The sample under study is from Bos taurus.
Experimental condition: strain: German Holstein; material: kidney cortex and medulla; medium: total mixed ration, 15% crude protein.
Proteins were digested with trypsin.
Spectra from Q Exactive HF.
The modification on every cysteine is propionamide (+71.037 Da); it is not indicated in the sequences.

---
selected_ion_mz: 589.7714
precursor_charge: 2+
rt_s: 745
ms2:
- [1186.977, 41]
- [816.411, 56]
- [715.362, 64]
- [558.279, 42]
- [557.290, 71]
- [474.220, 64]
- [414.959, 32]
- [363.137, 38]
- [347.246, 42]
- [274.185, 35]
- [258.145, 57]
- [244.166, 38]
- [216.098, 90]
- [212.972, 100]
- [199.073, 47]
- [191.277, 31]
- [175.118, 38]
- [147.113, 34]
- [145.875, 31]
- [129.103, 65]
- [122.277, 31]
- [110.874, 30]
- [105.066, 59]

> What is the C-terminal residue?
Lysine (K).

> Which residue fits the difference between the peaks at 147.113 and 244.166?
Taking the difference yields 97.053, in agreement with proline (P), residue mass 97.053.

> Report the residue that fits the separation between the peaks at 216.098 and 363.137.
Difference 147.039, in line with methionine (M) with oxidation (residue mass 147.035).

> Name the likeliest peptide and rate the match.
SQM(+15.99)TASPESPK
Match confidence: 99%

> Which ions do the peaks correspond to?
y1-H2O (129.103); y1 (147.113); b2-NH3 (199.073); b2 (216.098); y2 (244.166); b3 (363.137); y5 (557.290); y7 (715.362); y8 (816.411)

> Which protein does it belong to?
Protein 4.1 (EPB41, A0A3Q1LTG0), residues 728 to 738.